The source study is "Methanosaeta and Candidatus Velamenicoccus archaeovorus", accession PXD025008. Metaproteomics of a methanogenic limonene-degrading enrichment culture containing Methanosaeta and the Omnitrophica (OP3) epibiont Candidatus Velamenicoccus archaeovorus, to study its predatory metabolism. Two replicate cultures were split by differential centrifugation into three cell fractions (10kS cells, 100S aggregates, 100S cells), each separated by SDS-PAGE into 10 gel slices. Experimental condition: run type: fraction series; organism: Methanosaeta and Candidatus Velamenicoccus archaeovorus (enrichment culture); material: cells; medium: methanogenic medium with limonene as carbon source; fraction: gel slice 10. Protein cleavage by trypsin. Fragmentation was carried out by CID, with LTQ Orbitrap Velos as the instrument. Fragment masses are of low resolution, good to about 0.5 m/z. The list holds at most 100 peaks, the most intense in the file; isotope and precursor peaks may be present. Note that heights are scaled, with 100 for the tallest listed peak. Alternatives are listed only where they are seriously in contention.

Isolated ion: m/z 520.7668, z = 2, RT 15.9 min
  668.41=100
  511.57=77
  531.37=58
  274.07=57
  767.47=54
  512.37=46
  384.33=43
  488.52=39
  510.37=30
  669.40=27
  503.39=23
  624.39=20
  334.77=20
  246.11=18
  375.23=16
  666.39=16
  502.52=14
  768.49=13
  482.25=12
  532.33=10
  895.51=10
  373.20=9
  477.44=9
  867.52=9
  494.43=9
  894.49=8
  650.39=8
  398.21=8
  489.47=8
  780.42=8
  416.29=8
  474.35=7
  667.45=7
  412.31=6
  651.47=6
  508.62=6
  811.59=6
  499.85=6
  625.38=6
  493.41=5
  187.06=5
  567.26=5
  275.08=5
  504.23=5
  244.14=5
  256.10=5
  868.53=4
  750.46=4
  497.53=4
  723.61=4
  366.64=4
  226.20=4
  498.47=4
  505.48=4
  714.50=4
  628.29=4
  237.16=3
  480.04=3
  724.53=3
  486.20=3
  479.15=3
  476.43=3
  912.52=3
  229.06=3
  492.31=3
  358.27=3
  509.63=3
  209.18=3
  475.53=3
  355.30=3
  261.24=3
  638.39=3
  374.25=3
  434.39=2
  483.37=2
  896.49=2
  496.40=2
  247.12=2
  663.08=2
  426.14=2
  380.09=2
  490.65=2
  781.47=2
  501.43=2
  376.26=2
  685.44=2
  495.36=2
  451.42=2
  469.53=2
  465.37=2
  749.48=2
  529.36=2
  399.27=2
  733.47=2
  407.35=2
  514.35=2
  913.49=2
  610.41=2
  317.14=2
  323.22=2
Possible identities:
1. SWVHGVNNK	confident, 99%
Chemical formula: C46H69N15O13
Theoretical neutral mass: 1039.5199 Da
Error: -0.8 ppm
Intensity explained: 63%
Backbone bonds with an ion: 8 of 8
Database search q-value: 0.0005
Matched peaks: 261.24 is y2 | 375.23 is y3 | 474.35 is y4 | 531.37 is y5 | 668.41 is y6 | 334.77 is y6++ | 767.47 is y7 | 384.33 is y7++ | 477.44 is y8++ | 274.07 is b2 | 373.20 is b3 | 510.37 is b4 | 567.26 is b5 | 666.39 is b6 | 780.42 is b7 | 894.49 is b8 | 244.14 is y2-NH3 | 514.35 is y5-NH3 | 650.39 is y6-H2O | 750.46 is y7-NH3 | 256.10 is b2-H2O | 355.30 is b3-H2O | 492.31 is b4-H2O | 246.11 is a2 | 482.25 is a4 | 511.57 is parent-H2O++ | 374.25 is b3 M+1 | 376.26 is y3 M+1 | 475.53 is y4 M+1 | 532.33 is y5 M+1 | 667.45 is b6 M+1 | 669.40 is y6 M+1 | 768.49 is y7 M+1 | 781.47 is b7 M+1